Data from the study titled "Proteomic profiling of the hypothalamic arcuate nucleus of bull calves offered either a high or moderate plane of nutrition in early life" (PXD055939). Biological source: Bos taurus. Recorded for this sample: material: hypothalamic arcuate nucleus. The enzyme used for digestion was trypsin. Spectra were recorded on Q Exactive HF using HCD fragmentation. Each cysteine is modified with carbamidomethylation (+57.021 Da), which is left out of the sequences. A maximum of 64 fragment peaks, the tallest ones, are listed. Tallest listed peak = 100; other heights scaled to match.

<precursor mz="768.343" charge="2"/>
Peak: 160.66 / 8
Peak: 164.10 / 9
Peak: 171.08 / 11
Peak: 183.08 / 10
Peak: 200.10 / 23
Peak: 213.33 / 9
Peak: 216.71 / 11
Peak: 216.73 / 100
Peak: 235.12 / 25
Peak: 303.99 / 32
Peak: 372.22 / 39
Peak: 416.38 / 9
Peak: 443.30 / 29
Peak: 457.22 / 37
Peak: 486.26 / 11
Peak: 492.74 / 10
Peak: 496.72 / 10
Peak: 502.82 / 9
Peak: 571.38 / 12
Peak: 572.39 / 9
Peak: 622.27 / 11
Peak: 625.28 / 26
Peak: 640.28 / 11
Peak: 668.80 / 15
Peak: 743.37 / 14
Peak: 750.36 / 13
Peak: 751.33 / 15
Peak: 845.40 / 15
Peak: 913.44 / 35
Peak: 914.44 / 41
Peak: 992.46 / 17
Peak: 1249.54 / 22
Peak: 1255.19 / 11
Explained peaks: y4 443.30 | y8 845.40 | y9 +F 992.46 | y11 +PC 1249.54 | y11++ 625.28 | y12++ +S 668.80 | b2 +AQ 200.10 | b2-NH3 183.08
Suggested sequence: AQSPCFGDDDPAKK
P(correct): 0.90
Modified residues: only the fixed ones
Calculated monoisotopic mass: 1534.6722 Da
Source protein: Secernin-1 (SCRN1, P83939)
Protein positions: 320-333
Taxon: Bos taurus
Stretches of unproven order: A1-Q2, P4-C5, G7-D10, P11-K14